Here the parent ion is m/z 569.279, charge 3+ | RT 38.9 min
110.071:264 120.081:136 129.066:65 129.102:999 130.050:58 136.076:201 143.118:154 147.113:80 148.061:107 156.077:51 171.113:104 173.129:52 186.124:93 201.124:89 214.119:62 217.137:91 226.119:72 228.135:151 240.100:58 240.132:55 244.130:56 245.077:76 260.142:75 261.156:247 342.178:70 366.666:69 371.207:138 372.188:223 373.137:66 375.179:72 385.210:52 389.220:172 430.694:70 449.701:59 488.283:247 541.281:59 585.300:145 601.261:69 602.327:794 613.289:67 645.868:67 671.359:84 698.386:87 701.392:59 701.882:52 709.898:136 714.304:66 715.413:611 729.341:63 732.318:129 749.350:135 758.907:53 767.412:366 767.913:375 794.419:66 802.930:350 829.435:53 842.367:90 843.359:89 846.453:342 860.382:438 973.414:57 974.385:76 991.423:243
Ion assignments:
y(1)+ +K	147.113
y(2)+ +N	261.156
y(4)+ +VQ	488.283
y(5)+ +N	602.327
y(6)+ +L	715.413
y(7)+ +M	846.453
b(2)+ +MK	260.142
b(6)+	732.318
b(6)++	366.666
b(7)+ +Q	860.382
b(7)++	430.694
b(8)+ +M	991.423
y(1)-H2O+	129.102
y(2)-NH3+	244.130
y(3)-H2O+	371.207
y(3)-NH3+	372.188
y(5)-NH3+	585.300
y(6)-NH3+	698.386
b(7)-H2O+	842.367
b(7)-NH3+	843.359
b(8)-H2O+	973.414
b(10)-NH3++	601.261
int(NV-CO)	186.124
int(NV)	214.119
int(LN)	228.135
int(DE)	245.077
int(NVQ)	342.178
int(DEQ)	373.137
Top candidate: MKEVDEQMLNVQNK - confident, 99%
Modified residues: none
Calculated monoisotopic mass: 1704.8175 Da
Explained intensity: 59%
Cleavages seen: 8 of 13
Order taken from the database: M1-K2, E3-E6, V11-Q12

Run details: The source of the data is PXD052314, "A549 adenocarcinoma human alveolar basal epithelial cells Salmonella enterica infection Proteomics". Species in the dataset: Escherichia coli and Homo sapiens. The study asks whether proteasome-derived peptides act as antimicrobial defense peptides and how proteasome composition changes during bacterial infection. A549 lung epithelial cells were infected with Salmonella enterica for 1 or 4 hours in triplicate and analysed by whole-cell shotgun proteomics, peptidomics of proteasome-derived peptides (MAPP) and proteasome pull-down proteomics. Recorded for this sample: strain: A549; material: cells. Protease treatment was omitted before the peptides were measured. Acquired on Orbitrap Exploris 480 with HCD.